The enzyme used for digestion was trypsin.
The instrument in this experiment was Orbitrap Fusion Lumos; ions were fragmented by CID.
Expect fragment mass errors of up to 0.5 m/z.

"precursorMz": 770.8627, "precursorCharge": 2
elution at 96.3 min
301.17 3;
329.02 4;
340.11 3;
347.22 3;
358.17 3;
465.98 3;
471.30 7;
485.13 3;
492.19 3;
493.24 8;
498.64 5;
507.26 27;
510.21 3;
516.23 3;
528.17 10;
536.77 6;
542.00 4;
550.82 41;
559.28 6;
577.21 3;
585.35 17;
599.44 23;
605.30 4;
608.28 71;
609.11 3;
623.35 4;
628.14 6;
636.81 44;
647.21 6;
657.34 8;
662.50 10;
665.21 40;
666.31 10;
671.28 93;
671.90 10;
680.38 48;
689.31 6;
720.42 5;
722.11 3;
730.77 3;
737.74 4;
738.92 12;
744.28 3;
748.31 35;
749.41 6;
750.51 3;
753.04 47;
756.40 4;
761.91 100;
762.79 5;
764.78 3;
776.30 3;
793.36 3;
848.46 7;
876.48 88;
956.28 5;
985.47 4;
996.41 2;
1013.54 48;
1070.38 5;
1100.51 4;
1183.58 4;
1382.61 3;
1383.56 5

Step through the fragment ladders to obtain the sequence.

For precursor m/z 770.8627 and charge 2+: neutral mass 1539.711 Da.

y ladder from the C-terminus, baseline water + proton = 19.018:
y ion 528.17: +509.15 = a gap (residues unknown)
y ion 665.21: +137.04 = H
y ion 793.36: +128.15 = Q
y ion 956.28: +162.92 = Y
y ion 1070.38: +114.10 = N
y ion 1183.58: +113.20 = L/I
From: last y ion; to: whole peptide (MH+); difference: 357.14 = Q with the terminal +229.16

Beginning at a proton (1.007), read the b ions from the N-terminus:
b1 358.17: +357.16 = Q with the terminal +229.16
b2 471.30: +113.13 = L/I
b3 585.35: +114.05 = N
b4 748.31: +162.96 = Y
b5 876.48: +128.17 = Q
b6 1013.54: +137.06 = H
b7 1100.51: +86.97 = S
Taking water and the last b ion from MH+ leaves 422.20 = a gap (residues unknown)

Reading, N- to C-terminus: (+229.16)-QLNYQHS<gap 422.20> (unresolved stretches are given as masses). Leu and Ile weigh the same, so both are written L.

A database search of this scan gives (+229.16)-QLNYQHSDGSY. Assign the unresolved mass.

- DGSY: calculated 422.144, observed 422.20
Whole peptide: calculated 1539.716 Da, measured 1539.711.

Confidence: secure, 99%
Fragment ions: 358.17 [b1]; 471.30 [b2]; 507.26 [b6++]; 510.21 [y5-H2O]; 528.17 [y5]; 550.82 [b7++]; 585.35 [b3]; 599.44 [b8-H2O++]; 608.28 [b8++]; 636.81 [b9++]; 647.21 [y6-H2O]; 665.21 [y6]; 666.31 [y6 13C]; 680.38 [b10++]; 720.42 [a4]; 748.31 [b4]; 749.41 [b4 13C]; 761.91 [precursor-H2O++]; 776.30 [y7-NH3]; 793.36 [y7]; 848.46 [a5]; 876.48 [b5]; 956.28 [y8]; 996.41 [b6-NH3]; 1013.54 [b6]; 1070.38 [y9]; 1100.51 [b7]; 1183.58 [y10]